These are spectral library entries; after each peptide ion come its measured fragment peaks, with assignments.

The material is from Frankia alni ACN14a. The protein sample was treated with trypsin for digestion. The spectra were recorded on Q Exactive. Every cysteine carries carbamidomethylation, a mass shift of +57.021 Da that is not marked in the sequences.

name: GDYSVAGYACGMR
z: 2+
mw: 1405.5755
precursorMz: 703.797
Mz: [110.07, 129.10, 136.08, 158.09, 159.11, 175.12, 187.11, 204.08, 223.11, 227.10, 233.09, 246.15, 251.10, 324.12, 332.16, 336.12, 341.15, 344.13, 363.18, 387.13, 390.16, 405.14, 423.15, 476.21, 504.21, 523.21, 594.25, 595.28, 610.78, 640.36, 694.35, 757.31, 786.43, 814.33, 885.37, 984.44, 991.48, 992.47, 1071.48, 1220.57]
I: [7, 6, 74, 5, 5, 27, 6, 6, 5, 5, 10, 5, 8, 5, 6, 7, 6, 7, 6, 6, 4, 21, 7, 5, 5, 9, 15, 5, 9, 7, 6, 14, 6, 64, 100, 19, 5, 8, 15, 5]
assignment: [null, null, "immonium Y", "y1-17", "internal-SV-28", "y1", "internal-SV", null, "internal-YS-28", null, "internal-YS-18", null, "internal-YS", null, null, "b3", null, null, "y3", null, null, "b4-18", "b4", null, "b5-18", "y4", "y5", null, null, null, null, "y6", null, "y7", "y8", "y9", null, null, "y10", null]
Reliability: 99%

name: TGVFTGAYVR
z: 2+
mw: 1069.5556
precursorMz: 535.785
Mz: [74.06, 86.10, 104.05, 110.07, 120.08, 127.09, 129.10, 131.08, 149.05, 155.08, 157.13, 159.08, 167.06, 169.13, 175.12, 185.13, 199.18, 213.12, 219.15, 227.18, 232.14, 239.09, 258.14, 281.05, 299.06, 344.98, 359.03, 398.21, 415.04, 476.26, 508.29, 529.31, 565.31, 657.86, 666.36, 689.85, 784.47, 795.42, 813.43, 857.49]
I: [8, 100, 13, 20, 38, 9, 13, 9, 11, 7, 29, 53, 17, 9, 29, 10, 34, 18, 12, 8, 10, 8, 41, 8, 72, 8, 12, 9, 24, 8, 8, 14, 53, 14, 71, 12, 10, 8, 100, 7]
assignment: ["a1", null, null, null, "immonium F", null, null, "a2", null, null, null, "b2", null, null, "y1", null, null, null, null, null, null, null, "b3", null, null, null, null, "y7-18(2+)", null, "y9-18(2+)", "y4", null, "y5", null, "y6", null, null, "y7-18", "y7", null]
Reliability: 99%

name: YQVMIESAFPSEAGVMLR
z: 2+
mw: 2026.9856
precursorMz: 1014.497
Mz: [175.12, 181.10, 217.14, 228.13, 231.12, 243.13, 245.13, 275.10, 292.13, 344.20, 359.18, 374.17, 391.20, 405.22, 419.24, 522.24, 531.26, 575.34, 646.37, 730.43, 805.38, 862.45, 959.50, 1044.51, 1048.09, 1105.61, 1106.57, 1162.15, 1162.64, 1177.61, 1226.67, 1244.63, 1264.64, 1375.67, 1379.24, 1393.68, 1506.77, 1508.75, 1637.81, 1736.88]
I: [14, 17, 5, 4, 11, 8, 5, 11, 87, 5, 6, 7, 52, 4, 7, 12, 6, 6, 15, 5, 4, 4, 100, 13, 7, 6, 58, 9, 7, 25, 8, 7, 45, 7, 10, 56, 28, 6, 23, 11]
assignment: ["y1", null, "internal-MI-28", "internal-QV", "internal-VM", "internal-IE", "internal-MI", "b2-17", "b2", "internal-VMI", "internal-QVM", "b3-17", "b3", null, "y3", "b4", null, "y5", "y6", null, null, "y8", "y9", null, null, null, "y10", null, null, "y11", null, null, "y12", "y13-18", null, "y13", "y14", null, "y15", "y16"]
Reliability: 99%